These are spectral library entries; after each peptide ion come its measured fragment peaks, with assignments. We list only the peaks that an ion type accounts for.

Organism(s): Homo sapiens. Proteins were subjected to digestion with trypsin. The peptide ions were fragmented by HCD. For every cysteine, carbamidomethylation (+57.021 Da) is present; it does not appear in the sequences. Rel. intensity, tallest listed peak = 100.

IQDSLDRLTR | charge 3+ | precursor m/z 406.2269
BEGIN PEAKS
101.071 ... 14% = immonium Q
112.087 ... 6% = immonium R-NH3
158.092 ... 7% = y1-NH3
173.128 ... 10% = internal SL-CO
175.119 ... 45% = y1
201.123 ... 3% = internal SL
225.123 ... 7% = b2-NH3
242.149 ... 7% = b2
244.091 ... 4% = internal QD
259.142 ... 6% = y2-NH3
273.179 ... 39% = y4 2+
276.168 ... 6% = y2
330.691 ... 5% = y5 2+
387.233 ... 3% = y6 2+
389.251 ... 8% = y3
422.239 ... 3% = y7-NH3 2+
430.750 ... 82% = y7 2+
479.257 ... 4% = y8-H2O 2+
479.754 ... 7% = y8-NH3 2+
488.264 ... 93% = y8 2+
528.322 ... 4% = y4-NH3
543.289 ... 22% = y9-H2O 2+
543.781 ... 79% = y9-NH3 2+
545.351 ... 4% = y4
552.293 ... 100% = y9 2+
643.352 ... 14% = y5-NH3
756.433 ... 5% = y6-NH3
END PEAKS
Confidence in the match: 99%